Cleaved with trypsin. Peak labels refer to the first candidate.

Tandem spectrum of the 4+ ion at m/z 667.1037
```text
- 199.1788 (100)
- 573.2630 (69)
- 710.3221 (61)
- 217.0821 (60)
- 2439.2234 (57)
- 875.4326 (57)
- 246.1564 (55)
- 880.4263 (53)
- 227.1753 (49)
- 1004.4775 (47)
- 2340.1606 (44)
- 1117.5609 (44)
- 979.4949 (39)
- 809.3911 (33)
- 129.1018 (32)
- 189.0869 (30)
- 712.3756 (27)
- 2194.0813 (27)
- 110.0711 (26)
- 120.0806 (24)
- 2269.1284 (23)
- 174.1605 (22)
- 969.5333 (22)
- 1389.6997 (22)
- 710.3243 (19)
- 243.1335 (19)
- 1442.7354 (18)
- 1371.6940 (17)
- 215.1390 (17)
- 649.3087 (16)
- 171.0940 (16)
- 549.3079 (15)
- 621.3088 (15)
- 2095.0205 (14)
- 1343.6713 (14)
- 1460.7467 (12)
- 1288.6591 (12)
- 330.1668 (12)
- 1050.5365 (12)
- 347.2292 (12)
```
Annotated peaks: 246.1564 -> y2; 573.2630 -> y5; 710.3221 -> y6; 809.3911 -> y7; 880.4263 -> y8; 979.4949 -> y9; 1050.5365 -> y10; 2269.1284 -> y21; 2340.1606 -> y22; 2439.2234 -> y23; 227.1753 -> b2; 969.5333 -> b19-H2O(2+); 199.1788 -> a2; 189.0869 -> internal DT-CO; 215.1390 -> internal TI; 217.0821 -> internal DT; 110.0711 -> immonium H; 120.0806 -> immonium F
Call: LIVATTRPETIFGDTAVAVHPDDAR 90%
Modifications: none
Formula: C117H189N33O38
Theoretical neutral mass: 2664.3871 Da
Precursor mass error: -0.5 ppm
Matched intensity: 61%
Precursor neutral mass: 2664.386 Da
Order not shown by the fragments: T5-T15, P21-D23, A24-R25